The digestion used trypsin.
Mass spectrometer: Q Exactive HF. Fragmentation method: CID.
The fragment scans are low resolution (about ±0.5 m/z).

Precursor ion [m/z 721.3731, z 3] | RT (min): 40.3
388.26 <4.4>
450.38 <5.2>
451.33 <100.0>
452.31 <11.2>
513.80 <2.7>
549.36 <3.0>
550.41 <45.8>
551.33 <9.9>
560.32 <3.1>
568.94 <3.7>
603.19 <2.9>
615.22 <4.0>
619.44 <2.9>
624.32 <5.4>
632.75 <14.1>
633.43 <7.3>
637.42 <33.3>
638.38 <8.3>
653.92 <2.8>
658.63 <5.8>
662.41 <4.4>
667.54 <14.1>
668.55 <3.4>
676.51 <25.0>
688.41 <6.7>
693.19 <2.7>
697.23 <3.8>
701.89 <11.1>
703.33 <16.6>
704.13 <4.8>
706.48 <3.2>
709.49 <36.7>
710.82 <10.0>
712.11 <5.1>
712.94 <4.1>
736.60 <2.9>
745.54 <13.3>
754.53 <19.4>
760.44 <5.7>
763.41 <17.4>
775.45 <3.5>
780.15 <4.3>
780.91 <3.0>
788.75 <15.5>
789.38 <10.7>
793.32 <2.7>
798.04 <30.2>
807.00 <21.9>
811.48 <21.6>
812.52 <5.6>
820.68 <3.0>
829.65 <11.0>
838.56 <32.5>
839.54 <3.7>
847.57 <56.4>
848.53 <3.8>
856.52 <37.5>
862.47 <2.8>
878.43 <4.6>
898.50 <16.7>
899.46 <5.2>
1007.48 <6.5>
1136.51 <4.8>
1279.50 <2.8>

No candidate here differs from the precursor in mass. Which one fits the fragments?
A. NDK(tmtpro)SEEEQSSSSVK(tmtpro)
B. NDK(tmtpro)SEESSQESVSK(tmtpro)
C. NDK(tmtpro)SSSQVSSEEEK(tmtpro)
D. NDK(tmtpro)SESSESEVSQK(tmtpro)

A, NDK(tmtpro)SEEEQSSSSVK(tmtpro). Matched fragment ions of the b and y series: 16 for A, 8 for B, 6 for C and 4 for D.

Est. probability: 99%
Interpreted peaks: 451.33 (y1), 452.31 (y1 13C), 513.80 (y7^2), 550.41 (y2), 551.33 (y2 13C), 568.94 (b7^2), 619.44 (y3-H2O), 632.75 (b8^2), 637.42 (y3), 638.38 (y3 13C), 662.41 (b3), 667.54 (b9-H2O^2), 676.51 (b9^2), 706.48 (y4-H2O), 710.82 (b10-H2O^2), 754.53 (b11-H2O^2), 763.41 (b11^2), 798.04 (b12-H2O^2), 807.00 (b12^2), 811.48 (y5), 812.52 (y5 13C), 847.57 (b13-H2O^2), 856.52 (b13^2), 878.43 (b5), 898.50 (y6), 899.46 (y6 13C), 1007.48 (b6), 1136.51 (b7)